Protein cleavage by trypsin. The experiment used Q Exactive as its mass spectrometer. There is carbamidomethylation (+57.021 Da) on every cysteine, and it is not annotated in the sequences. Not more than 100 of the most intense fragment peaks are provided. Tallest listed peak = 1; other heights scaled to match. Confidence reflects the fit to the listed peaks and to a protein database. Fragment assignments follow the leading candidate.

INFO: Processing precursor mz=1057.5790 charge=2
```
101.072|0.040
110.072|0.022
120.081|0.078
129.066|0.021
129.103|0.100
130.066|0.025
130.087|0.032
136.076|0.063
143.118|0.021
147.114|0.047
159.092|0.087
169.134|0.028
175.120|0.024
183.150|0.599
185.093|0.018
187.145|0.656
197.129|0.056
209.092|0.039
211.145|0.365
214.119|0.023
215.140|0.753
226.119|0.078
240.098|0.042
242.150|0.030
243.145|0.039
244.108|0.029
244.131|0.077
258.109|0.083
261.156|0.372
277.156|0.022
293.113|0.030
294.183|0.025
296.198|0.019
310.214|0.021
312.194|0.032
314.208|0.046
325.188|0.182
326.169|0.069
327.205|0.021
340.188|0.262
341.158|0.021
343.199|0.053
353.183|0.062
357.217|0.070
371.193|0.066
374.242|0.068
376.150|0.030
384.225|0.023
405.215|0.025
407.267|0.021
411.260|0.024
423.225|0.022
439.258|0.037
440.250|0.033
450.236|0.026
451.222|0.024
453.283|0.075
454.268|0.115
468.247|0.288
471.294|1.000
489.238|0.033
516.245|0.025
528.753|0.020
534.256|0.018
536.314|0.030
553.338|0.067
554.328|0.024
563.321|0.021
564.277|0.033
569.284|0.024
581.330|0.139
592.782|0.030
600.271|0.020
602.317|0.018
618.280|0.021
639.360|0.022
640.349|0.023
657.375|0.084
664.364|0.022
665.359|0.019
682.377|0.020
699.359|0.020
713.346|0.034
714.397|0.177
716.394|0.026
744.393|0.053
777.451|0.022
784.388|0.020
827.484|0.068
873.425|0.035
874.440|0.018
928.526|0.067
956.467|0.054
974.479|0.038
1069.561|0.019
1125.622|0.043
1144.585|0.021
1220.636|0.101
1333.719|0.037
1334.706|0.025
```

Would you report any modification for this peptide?
Nope.

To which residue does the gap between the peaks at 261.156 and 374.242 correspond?
The spacing of 113.086 matches leucine or isoleucine (L/I), whose residue mass is 113.084.

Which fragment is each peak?
mz,ion
147.114,y1
261.156,y2
374.242,y3
471.294,y4
657.375,y5
714.397,y6
827.484,y7
928.526,y8
1220.636,y10
1333.719,y11
215.140,b2
314.208,b3
411.260,b4
129.103,y1-H2O
130.087,y1-NH3
243.145,y2-H2O
244.131,y2-NH3
357.217,y3-NH3
453.283,y4-H2O
454.268,y4-NH3
640.349,y5-NH3
197.129,b2-H2O
296.198,b3-H2O
187.145,a2
183.150,internal-PI-CO
211.145,internal-PI
240.098,internal-EQ-H2O
242.150,internal-QL
244.108,internal-GW
258.109,internal-EQ
277.156,internal-LY
293.113,internal-YE
310.214,internal-LVP
325.188,internal-PLN
340.188,internal-PIE
353.183,internal-IEQ-H2O
371.193,internal-IEQ
405.215,internal-QLY
439.258,internal-VPIE
468.247,internal-PIEQ
534.256,internal-EQLY
581.330,internal-PIEQL
744.393,internal-PIEQLY
101.072,immonium Q
136.076,immonium Y
159.092,immonium W

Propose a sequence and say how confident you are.
- TLVPIEQLYETIGWPLNK (confidence 99%)

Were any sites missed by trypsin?
Count: 0.

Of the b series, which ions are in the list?
b2, b3 and b4.

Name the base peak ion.
The annotation at m/z 471.294 is y4, which stands for the last 4 residues (PLNK), charge 1+.